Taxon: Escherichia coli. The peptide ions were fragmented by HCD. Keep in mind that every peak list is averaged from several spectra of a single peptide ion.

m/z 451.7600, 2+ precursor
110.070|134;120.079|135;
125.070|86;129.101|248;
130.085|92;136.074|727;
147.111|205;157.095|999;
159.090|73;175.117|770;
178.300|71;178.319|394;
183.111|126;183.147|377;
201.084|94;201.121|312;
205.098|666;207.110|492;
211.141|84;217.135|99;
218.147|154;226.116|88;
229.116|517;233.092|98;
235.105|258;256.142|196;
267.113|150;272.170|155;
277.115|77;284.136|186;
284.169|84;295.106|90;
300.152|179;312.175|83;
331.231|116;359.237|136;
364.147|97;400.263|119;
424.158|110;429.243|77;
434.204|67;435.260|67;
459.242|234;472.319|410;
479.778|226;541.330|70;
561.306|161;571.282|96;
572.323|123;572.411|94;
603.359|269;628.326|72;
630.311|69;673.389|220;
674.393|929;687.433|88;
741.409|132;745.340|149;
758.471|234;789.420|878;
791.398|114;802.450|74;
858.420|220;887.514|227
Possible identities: {"IDAMLAIR": "99%"}
Modifications: none | Calculated monoisotopic mass: 901.5055 Da | Explained intensity: 31% | Bond coverage: 6 of 7 | From protein: Glycine dehydrogenase (decarboxylating) (gcvP, P33195) | Protein's organism: Escherichia coli
Peak annotations: {"674.393": "y6", "789.420": "y7", "175.117": "y1", "229.116": "b2", "472.319": "y4", "201.121": "a2", "603.359": "y5", "300.152": "b3", "359.237": "y3", "429.243": "int. MLAI"}